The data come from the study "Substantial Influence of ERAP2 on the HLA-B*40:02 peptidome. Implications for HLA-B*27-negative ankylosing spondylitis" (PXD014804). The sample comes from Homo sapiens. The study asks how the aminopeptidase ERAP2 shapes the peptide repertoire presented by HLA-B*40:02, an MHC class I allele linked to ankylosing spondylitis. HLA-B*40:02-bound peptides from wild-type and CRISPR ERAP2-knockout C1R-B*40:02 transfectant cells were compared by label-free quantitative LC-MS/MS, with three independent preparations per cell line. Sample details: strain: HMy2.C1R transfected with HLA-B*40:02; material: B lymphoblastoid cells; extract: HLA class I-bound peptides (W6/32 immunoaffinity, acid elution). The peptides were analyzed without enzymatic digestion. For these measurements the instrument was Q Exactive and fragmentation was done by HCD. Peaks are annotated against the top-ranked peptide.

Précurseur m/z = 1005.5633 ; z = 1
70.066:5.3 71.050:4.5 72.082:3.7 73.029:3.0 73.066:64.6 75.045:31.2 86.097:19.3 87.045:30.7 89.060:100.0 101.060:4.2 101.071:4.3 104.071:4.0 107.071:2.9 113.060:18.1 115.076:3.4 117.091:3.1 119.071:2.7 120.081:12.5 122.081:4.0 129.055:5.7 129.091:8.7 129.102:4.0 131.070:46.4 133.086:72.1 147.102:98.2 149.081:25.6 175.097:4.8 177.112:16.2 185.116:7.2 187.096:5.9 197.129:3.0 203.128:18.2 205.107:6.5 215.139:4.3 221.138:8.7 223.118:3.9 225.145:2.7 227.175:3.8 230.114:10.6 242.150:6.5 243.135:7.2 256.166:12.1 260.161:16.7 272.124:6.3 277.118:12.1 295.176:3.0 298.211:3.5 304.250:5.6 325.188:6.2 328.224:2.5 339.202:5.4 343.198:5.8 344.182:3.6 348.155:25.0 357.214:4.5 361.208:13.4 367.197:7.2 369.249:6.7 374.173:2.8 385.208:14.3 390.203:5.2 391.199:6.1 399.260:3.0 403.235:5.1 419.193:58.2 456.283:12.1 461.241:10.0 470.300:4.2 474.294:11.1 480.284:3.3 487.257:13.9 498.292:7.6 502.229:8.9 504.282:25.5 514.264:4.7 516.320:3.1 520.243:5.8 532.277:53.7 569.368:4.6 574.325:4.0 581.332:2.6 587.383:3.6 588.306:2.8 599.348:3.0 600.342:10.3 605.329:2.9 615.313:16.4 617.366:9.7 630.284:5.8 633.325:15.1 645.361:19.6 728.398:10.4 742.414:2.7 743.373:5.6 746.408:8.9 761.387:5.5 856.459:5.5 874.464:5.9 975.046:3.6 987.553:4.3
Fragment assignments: 419.193 [b(4)], 532.277 [b(5)], 504.282 [a(5)], 348.155 [b(3)], 645.361 [b(6)], 86.097 [L/I immonium], 260.161 [y(2)], 385.208 [internal EAAI], 361.208 [y(3)], 120.081 [F immonium], 456.283 [y(4)-H2O], 256.166 [internal AAI], 277.118 [b(2)], 474.294 [y(4)], 728.398 [b(7)-H2O], 617.366 [a(6)], 746.408 [b(7)], 369.249 [internal AAIL], 242.150 [y(2)-H2O], 272.124 [internal EAA], 391.199 [a(4)], 874.464 [b(8)], 343.198 [y(3)-H2O], 856.459 [b(8)-H2O], 514.264 [b(5)-H2O], 569.368 [y(5)-H2O], 101.071 [Q immonium], 987.553 [precursor-H2O], 298.211 [internal AIL], 399.260 [internal AILT], 328.224 [internal ILT]
Sequence: FEAAILTQL, 0.99
Molecular formula: C47H76N10O14; Calculated mass: 1004.5542 Da; Share of listed intensity explained: 33%; Backbone bonds with an ion: 7 of 8; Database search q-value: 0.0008; From protein: Exosome complex component RRP41 (EXOSC4, Q9NPD3); Location: 107-115; Precursor neutral mass: 1004.556 Da; Order taken from the database: F1-E2